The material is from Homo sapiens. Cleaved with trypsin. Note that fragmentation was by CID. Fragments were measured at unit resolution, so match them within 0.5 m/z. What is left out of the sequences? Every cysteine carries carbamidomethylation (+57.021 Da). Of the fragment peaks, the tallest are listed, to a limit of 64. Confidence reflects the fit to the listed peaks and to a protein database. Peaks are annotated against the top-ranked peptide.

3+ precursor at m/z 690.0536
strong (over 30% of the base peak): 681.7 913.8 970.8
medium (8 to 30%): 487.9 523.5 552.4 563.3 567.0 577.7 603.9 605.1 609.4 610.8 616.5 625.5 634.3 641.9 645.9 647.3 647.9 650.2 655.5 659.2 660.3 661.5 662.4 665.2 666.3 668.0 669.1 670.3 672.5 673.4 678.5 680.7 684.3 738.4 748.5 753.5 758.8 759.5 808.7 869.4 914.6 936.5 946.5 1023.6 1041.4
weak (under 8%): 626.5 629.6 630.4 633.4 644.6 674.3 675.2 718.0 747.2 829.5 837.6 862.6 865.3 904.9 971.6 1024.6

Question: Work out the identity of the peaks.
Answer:
y8	936.5
y9	1023.6
y11²⁺	616.5
y14²⁺	808.7
y15²⁺	865.3
y16²⁺	913.8
y17²⁺	970.8
b5	552.4
b6	738.4
b7	837.6
b8²⁺	487.9
b9²⁺	523.5
b10²⁺	567.0
b13²⁺	748.5
precursor-H2O³⁺	684.3
y9 iso1	1024.6

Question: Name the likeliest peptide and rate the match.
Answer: KNPLVWVHASPEHVVVTR 99%